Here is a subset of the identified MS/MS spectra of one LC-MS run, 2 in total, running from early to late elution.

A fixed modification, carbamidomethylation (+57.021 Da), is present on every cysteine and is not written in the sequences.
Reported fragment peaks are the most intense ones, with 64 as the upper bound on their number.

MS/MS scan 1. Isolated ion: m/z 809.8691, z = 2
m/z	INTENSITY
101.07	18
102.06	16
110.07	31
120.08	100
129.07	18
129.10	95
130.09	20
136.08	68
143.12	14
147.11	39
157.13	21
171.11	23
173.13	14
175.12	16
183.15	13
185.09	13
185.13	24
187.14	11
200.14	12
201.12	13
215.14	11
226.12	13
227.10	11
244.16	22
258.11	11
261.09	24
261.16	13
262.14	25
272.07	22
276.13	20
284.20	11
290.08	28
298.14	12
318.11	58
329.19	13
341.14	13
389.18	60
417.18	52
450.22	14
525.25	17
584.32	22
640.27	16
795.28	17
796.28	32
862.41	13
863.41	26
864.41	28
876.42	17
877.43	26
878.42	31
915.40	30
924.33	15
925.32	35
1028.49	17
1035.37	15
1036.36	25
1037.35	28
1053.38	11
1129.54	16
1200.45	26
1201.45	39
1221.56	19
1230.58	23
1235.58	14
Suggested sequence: ECVTTLFQDACFK
Assignment confidence: confident
Competing matches: none
Calculated monoisotopic mass: 1617.7167 Da
Peptide ends: one end was not made by the enzyme
Residues whose order the peaks leave open: E1-C2, F7-Q8, A10-F12
Marked peaks: 147.11 (y1) | 525.25 (y4) | 640.27 (y5) | 915.40 (y7) | 1028.49 (y8) | 1129.54 (y9) | 1230.58 (y10) | 290.08 (b2) | 129.10 (y1-H2O) | 130.09 (y1-NH3) | 272.07 (b2-H2O) | 102.06 (a1) | 101.07 (imm(Q)) | 120.08 (imm(F))

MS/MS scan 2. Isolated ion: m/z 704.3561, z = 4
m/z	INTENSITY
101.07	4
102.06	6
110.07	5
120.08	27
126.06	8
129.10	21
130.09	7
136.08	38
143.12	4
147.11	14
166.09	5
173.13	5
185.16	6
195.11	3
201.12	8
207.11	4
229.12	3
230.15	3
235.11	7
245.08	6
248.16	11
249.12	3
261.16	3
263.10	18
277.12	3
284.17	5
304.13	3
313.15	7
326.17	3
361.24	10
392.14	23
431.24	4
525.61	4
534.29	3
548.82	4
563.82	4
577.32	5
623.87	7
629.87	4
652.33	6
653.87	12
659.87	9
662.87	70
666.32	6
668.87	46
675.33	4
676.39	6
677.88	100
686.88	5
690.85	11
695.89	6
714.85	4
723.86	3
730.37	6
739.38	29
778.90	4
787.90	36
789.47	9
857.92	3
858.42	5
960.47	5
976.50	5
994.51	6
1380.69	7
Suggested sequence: FSSLVVDETYVPPPFSDDKFIFHK
Assignment confidence: probable
Competing matches: none
Calculated monoisotopic mass: 2813.3952 Da
Peptide ends: one end was not made by the enzyme
Residues whose order the peaks leave open: F1-S2, S3-V5, V6-V11, P14-I21
Marked peaks: 147.11 (y1) | 284.17 (y2) | 431.24 (y3) | 1380.69 (y11) | 690.85 (y11²⁺) | 739.38 (y12²⁺) | 787.90 (y13²⁺) | 525.61 (y13³⁺) | 235.11 (b2) | 534.29 (b5) | 129.10 (y1-H2O) | 130.09 (y1-NH3) | 778.90 (y13-H2O²⁺) | 304.13 (b3-H2O) | 730.37 (b7-H2O) | 960.47 (b9-H2O) | 207.11 (a2) | 102.06 (imm(E)) | 110.07 (imm(H)) | 120.08 (imm(F)) | 136.08 (imm(Y))

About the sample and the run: Cleaved with trypsin. Tandem mass spectra were obtained on Q Exactive HF-X.